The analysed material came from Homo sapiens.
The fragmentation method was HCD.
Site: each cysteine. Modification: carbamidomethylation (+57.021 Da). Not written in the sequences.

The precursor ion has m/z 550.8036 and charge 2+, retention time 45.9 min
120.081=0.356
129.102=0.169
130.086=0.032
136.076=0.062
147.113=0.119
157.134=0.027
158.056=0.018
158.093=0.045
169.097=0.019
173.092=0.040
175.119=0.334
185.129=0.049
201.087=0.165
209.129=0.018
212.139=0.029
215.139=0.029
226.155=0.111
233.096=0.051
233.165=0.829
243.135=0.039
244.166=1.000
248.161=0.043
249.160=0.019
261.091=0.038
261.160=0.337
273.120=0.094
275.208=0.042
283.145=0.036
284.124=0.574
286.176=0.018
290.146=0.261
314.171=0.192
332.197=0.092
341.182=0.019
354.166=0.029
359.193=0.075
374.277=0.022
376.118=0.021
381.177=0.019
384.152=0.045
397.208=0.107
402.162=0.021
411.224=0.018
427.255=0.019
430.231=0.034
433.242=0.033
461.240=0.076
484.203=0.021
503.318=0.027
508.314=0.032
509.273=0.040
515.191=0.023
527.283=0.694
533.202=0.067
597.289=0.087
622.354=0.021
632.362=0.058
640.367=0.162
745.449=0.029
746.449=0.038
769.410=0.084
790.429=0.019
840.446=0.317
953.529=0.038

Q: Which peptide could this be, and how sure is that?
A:
#1 FLAEIPADPK [secure, 99%]

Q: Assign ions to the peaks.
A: 147.113 y(1); 244.166 y(2); 359.193 y(3); 430.231 y(4); 527.283 y(5); 640.367 y(6); 769.410 y(7); 840.446 y(8); 953.529 y(9); 261.160 b(2); 332.197 b(3); 461.240 b(4); 129.102 y(1)-H2O; 130.086 y(1)-NH3; 226.155 y(2)-H2O; 341.182 y(3)-H2O; 509.273 y(5)-H2O; 622.354 y(6)-H2O; 233.165 a(2); 433.242 a(4); 157.134 int LA-CO; 169.097 int PA; 173.092 int AE-CO; 185.129 int LA; 201.087 int AE; 215.139 int EI-CO; 243.135 int EI; 284.124 int PAD; 314.171 int LAE; 381.177 int PADP; 397.208 int IPAD; 411.224 int AEIP; 427.255 int LAEI; 120.081 imm. F

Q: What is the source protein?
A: Dedicator of cytokinesis protein 8 (DOCK8, Q8NF50), residues 1996 to 2005.

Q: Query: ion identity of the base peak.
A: At m/z 244.166 the ion is y(2), which denotes the last 2 residues (PK), charge 1+.

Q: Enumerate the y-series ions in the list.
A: y1, y2, y3, y4, y5, y6, y7, y8 and y9.

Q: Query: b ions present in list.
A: b2, b3 and b4.